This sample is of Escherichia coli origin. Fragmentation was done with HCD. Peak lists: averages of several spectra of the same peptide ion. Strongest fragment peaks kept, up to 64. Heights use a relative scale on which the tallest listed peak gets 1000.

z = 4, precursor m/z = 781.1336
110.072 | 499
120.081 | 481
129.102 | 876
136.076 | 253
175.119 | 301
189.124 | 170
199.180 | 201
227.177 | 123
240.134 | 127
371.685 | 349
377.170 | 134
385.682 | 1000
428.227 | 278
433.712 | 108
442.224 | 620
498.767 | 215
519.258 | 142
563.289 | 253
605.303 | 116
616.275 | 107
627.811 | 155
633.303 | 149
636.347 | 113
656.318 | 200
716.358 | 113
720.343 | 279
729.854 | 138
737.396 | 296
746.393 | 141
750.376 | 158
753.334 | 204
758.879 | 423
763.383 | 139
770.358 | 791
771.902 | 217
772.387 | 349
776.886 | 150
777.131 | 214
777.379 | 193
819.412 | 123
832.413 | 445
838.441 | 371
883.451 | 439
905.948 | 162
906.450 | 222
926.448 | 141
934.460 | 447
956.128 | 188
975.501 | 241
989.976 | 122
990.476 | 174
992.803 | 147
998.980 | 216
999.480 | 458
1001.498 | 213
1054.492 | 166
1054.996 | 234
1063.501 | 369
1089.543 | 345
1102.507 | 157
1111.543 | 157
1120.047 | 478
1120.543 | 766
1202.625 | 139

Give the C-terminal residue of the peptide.
Residue: arginine (R).

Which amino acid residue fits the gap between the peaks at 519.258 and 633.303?
They sit 114.045 apart, and that matches asparagine (N) (residue mass 114.043).

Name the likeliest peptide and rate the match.
KQFDNHIIEEGFFGQEINHTTYNLAR
ID confidence: very strong

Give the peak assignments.
110.072 immonium H, 120.081 b2-18(2+), 136.076 immonium Y, 175.119 y1, 199.180 int. II-28, 227.177 int. II, 240.134 b2-17, 377.170 b6-17(2+), 385.682 b6(2+), 433.712 b7-17(2+), 442.224 b7(2+), 498.767 b8(2+), 519.258 b4, 563.289 b9(2+), 605.303 a5, 616.275 b5-17, 627.811 b10(2+), 633.303 b5, 636.347 y5, 656.318 b11(2+), 729.854 b12(2+), 737.396 y6, 753.334 b6-17, 758.879 y13(2+), 770.358 b6, 832.413 y14(2+), 838.441 y7, 883.451 b7, 905.948 y15(2+), 906.450 y15(2+)+i, 934.460 y16(2+), 975.501 y8, 989.976 y17-18(2+), 990.476 y17-18(2+)+i, 998.980 y17(2+), 999.480 y17(2+)+i, 1054.492 y18-18(2+), 1054.996 y18-17(2+), 1063.501 y18(2+), 1089.543 y9, 1120.047 y19(2+), 1120.543 y19(2+)+i, 1202.625 y10